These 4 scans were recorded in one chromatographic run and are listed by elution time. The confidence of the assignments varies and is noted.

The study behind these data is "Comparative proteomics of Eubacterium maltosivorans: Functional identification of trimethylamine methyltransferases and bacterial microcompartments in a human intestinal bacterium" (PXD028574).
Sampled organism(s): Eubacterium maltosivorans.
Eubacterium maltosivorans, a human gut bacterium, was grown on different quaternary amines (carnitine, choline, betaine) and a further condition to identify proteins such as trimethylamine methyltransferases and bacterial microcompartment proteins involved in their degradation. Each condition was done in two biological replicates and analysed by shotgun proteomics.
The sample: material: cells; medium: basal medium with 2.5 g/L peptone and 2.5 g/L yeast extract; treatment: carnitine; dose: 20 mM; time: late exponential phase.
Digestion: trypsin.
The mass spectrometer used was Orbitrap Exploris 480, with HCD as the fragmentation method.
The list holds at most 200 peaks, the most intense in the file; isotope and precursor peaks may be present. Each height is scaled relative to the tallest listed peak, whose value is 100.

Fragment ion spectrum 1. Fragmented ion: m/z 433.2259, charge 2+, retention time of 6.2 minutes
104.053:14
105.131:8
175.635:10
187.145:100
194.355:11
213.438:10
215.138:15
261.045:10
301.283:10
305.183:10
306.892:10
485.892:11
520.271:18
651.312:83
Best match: TLMTNASK
How sure: probable, 90%
Cleavages seen: 3 of 7 | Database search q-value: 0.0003
Annotated peaks:
mz,ion
187.145,a2
651.312,y6
520.271,y5
215.138,b2
104.053,imm. M
305.183,y3

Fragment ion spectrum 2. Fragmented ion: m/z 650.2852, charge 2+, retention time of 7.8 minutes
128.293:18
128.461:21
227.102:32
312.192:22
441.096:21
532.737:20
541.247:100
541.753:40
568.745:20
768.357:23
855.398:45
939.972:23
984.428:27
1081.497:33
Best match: MSPESQTNYSR
How sure: probable, 90%
Cleavages seen: 4 of 10 | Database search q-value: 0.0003
Annotated peaks:
mz,ion
541.247,y9++
855.398,y7
541.753,y9++ iso1
1081.497,y9
227.102,internal PE
984.428,y8
768.357,y6
532.737,y9-NH3++

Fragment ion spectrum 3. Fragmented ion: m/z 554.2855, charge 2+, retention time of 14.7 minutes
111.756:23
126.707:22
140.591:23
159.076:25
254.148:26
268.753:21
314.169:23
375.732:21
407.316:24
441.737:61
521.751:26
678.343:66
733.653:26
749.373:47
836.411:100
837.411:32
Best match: ASLSASLTDSR
How sure: probable, 90%
Cleavages seen: 4 of 10 | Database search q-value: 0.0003
Annotated peaks:
mz,ion
836.411,y8
678.343,y6
749.373,y7
837.411,y8 iso1
254.148,b3-H2O
159.076,b2

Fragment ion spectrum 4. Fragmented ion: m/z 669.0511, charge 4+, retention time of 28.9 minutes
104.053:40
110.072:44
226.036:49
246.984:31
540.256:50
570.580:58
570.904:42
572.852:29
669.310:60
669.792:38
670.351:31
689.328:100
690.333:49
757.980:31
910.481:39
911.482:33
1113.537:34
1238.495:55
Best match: HSLAMMQDMQHHFNYIPEQGMK
How sure: possible, 60%
Alternative assignments: none of these, possible, 40%
Annotated peaks:
mz,ion
689.328,y6
540.256,b5
690.333,y6 iso1
110.072,imm. H
104.053,imm. M